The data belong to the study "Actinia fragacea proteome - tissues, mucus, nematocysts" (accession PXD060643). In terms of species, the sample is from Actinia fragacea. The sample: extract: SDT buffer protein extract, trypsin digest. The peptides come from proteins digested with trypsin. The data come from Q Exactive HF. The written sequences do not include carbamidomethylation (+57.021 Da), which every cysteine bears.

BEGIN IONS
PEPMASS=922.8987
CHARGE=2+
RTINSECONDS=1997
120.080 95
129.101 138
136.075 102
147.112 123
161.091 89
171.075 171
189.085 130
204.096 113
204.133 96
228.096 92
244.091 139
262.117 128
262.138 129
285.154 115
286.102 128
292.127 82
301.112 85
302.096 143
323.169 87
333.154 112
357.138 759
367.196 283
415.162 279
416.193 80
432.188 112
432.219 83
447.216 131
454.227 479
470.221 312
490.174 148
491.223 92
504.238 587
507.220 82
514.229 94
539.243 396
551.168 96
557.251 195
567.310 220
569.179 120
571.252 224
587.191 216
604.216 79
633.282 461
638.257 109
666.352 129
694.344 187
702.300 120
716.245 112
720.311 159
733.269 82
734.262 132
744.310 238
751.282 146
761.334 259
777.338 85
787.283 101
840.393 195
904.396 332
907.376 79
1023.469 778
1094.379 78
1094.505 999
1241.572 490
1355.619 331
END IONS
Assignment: STDGENFAVYQEGGQDK
P(correct): 99%
Mods: none; Chemical formula: C77H113N21O32; Monoisotopic mass: 1843.7861 Da; Intensity explained: 57%; Bonds covered: 11 of 16; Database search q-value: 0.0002; Protein: guanylate kinase (LOC116288068, A0A6P8H575); Peptide ends: one end was not made by the enzyme; Residues the ladder does not order: S1-T2, D3-E5, V9-Y10, G14-Q15
Interpreted peaks: 120.08 is immonium F; 129.10 is y1-H2O; 136.08 is immonium Y; 147.11 is y1; 161.09 is a2; 171.08 is b2-H2O; 189.09 is b2; 244.09 is int. EN; 262.12 is int. NF; 262.14 is y2; 286.10 is b3-H2O; 292.13 is int. YQ; 301.11 is int. GEN; 302.10 is int. DGE; 333.15 is int. NFA; 432.22 is int. NFAV; 447.22 is y4; 490.17 is b5; 504.24 is y5; 539.24 is y10-NH3^2; 587.19 is b6-NH3; 604.22 is b6; 633.28 is y6; 733.27 is b7-H2O; 734.26 is b7-NH3; 744.31 is y7-NH3; 751.28 is b7; 761.33 is y7; 907.38 is y8-NH3; 1023.47 is y9; 1094.51 is y10; 1241.57 is y11; 1355.62 is y12